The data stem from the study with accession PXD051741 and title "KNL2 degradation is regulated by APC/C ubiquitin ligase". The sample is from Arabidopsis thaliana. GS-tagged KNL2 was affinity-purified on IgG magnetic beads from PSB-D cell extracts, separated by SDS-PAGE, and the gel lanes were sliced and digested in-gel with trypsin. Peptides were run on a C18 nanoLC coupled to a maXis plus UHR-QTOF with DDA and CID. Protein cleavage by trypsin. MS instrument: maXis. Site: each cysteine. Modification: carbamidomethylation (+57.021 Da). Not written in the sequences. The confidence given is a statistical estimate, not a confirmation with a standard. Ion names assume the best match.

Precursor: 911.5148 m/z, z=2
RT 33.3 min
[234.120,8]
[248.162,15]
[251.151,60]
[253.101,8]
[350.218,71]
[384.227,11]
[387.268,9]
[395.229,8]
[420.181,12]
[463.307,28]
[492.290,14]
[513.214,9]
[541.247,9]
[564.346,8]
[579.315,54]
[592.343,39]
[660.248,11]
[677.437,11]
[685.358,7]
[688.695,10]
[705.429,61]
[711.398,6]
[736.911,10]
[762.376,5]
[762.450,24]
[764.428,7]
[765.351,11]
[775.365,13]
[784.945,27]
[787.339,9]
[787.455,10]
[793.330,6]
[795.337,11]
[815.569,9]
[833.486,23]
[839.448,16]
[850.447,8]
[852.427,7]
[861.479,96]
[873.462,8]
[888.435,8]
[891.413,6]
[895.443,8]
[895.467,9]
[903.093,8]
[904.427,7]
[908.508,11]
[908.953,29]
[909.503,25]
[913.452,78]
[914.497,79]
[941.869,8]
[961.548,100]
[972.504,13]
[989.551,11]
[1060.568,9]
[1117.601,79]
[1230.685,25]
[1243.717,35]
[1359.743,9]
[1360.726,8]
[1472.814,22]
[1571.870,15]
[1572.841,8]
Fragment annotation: y2 (248.162); y3 (395.229); y5 (579.315); y7 (764.428); y8 (861.479); y9 (989.551); y10 (1060.568); y11 (1117.601); y12 (1230.685); y13 (1359.743); y14 (1472.814); y14^2 (736.911); y15 (1571.870); b2 (251.151); b3 (350.218); b4 (463.307); b5 (592.343); b6 (705.429); b7 (762.450); b8 (833.486); b9 (961.548); b12 (1243.717); y9-NH3 (972.504); a6 (677.437)
Top hit: LHVIELGAQPGKPSFTK (confident)
Modified residues: none; Calculated mass: 1821.0149 Da; Error: +0.1 ppm; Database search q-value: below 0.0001; Order taken from the database: L1-H2, G11-K12, P13-S14, T16-K17